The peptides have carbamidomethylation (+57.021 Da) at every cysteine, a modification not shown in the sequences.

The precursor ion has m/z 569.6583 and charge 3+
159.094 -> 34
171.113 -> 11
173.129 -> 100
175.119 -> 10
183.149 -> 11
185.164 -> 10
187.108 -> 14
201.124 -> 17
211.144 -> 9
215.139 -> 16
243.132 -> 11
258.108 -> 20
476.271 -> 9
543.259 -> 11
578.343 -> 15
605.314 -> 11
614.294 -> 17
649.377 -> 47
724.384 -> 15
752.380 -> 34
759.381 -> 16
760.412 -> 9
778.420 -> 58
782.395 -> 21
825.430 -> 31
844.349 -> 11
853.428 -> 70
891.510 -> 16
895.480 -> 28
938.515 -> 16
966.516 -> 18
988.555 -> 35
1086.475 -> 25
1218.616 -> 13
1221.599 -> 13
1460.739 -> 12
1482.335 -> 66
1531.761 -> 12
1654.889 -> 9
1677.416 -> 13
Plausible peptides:
1) SVAGEIVLITGAGHGIGR | probable, 90%
Error: +3.2 ppm
Intensity explained: 9%
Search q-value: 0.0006
Neutral mass: 1705.953 Da
Residues the ladder does not order: S1-V2, A3-L8, G11-G17
Fragment ions: y1 (175.119), b2 (187.108), y8 (724.384), y9 (825.430), y10 (938.515)
Probable second peptide in the scan: TVLEHYALEDDPLEAFKQR, charge 4, m/z 569.29; its peaks: b2 (201.124), y4 (578.343), y5 (649.377), y6 (778.420), y8 (988.555), y10 (1218.616), y12 (1460.739)

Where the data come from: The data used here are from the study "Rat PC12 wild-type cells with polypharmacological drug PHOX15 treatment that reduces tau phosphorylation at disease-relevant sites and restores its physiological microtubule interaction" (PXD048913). Organism: Rattus norvegicus. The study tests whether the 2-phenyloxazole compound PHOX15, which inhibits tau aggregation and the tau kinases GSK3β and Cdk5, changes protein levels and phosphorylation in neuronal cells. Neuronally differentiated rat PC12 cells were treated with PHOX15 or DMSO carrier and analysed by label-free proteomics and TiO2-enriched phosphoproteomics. Proteolysis: trypsin. Instrument for these spectra: Q Exactive.